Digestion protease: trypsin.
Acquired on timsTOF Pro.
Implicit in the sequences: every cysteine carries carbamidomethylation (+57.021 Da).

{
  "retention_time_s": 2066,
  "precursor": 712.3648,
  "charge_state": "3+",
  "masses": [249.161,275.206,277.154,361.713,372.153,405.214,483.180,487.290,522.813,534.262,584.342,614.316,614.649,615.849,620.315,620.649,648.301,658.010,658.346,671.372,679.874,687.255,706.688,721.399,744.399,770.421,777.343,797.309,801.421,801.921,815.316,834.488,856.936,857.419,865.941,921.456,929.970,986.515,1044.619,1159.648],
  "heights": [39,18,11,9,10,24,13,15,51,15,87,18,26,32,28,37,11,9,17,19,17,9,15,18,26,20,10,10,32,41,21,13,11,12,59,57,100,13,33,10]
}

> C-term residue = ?
The residue is lysine (K).

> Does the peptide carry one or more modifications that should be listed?
No, none.

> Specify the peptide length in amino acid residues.
It contains 18 residues.

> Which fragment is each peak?
| m/z | ion |
|---|---|
| 929.970 | y16²⁺ |
| 584.342 | y5 |
| 865.941 | y15²⁺ |
| 921.456 | y16-NH3²⁺ |
| 522.813 | y9²⁺ |
| 801.921 | y14²⁺+i |
| 249.161 | a2 |
| 620.649 | y16³⁺+i |
| 1044.619 | y9 |
| 801.421 | y14²⁺ |
| 615.849 | y11²⁺ |
| 620.315 | y16³⁺ |
| 744.399 | y13²⁺ |
| 405.214 | b3 |
| 671.372 | y12-NH3²⁺ |
| 275.206 | y2 |
| 721.399 | y6 |
| 658.346 | y17³⁺+i |
| 679.874 | y12²⁺ |
| 487.290 | y4 |
| 534.262 | b4 |
| 706.688 | precursor-NH3³⁺ |
| 986.515 | y17²⁺ |
| 834.488 | y7 |
| 857.419 | y15-NH3²⁺ |
| 277.154 | b2 |
| 856.936 | y15-H2O²⁺ |
| 648.301 | b5 |
| 777.343 | b6 |
| 1159.648 | y10 |
| 372.153 | int(QEN) |
| 658.010 | y17³⁺ |

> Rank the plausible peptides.
YIQENEQADPLIHPPDKK
P(correct): 99%